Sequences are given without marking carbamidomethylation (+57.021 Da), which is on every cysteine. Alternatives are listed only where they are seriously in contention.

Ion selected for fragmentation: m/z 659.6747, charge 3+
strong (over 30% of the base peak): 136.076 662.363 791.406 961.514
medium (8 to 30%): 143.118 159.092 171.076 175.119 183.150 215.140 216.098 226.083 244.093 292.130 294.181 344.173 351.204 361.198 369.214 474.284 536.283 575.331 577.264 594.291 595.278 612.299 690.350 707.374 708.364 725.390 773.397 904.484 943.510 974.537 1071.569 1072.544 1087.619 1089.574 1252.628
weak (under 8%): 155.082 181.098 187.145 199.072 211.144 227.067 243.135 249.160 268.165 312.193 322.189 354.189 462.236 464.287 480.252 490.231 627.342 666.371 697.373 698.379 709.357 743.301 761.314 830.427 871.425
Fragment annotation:
175.119 → y1 +R
361.198 → y2 +W
474.284 → y3 +L
575.331 → y4 +T
662.363 → y5 +S
791.406 → y6 +E
904.484 → y7 +L
961.514 → y8 +G
1089.574 → y9 +Q
1252.628 → y10 +Y
244.093 → b2 +NE
612.299 → b6
725.390 → b7 +L
344.173 → y2-NH3
773.397 → y6-H2O
943.510 → y8-H2O
1071.569 → y9-H2O
1072.544 → y9-NH3
536.283 → y9-H2O(2+)
226.083 → b2-H2O
227.067 → b2-NH3
594.291 → b6-H2O
595.278 → b6-NH3
707.374 → b7-H2O
708.364 → b7-NH3
871.425 → b8-NH3
216.098 → a2
155.082 → int(GP)
183.150 → int(PL-CO)
187.145 → int(LT-CO)
211.144 → int(PL)
215.140 → int(LT)
243.135 → int(LE)
268.165 → int(GPL)
292.130 → int(YQ)
294.181 → int(PLT-H2O)
312.193 → int(PLT)
369.214 → int(GPLT)
462.236 → int(LYQG)
136.076 → immonium Y
159.092 → immonium W
Peptide call: NEGPLTLYQGLESTLWR
How sure: 0.99
Elemental formula: C89H137N23O28 | Mass error: +1.0 ppm | Matched intensity: 82% | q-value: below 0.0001 | Protein: Uncharacterized protein (FUG_LOCUS648, A0A2H3G8R5) | Organism: Gibberella zeae

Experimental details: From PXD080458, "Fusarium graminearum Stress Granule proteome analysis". Material from Fusarium graminearum was analysed. Sample details: extract: stress granule-enriched fraction. Peptides were generated by digestion with trypsin. Instrument used: Q Exactive.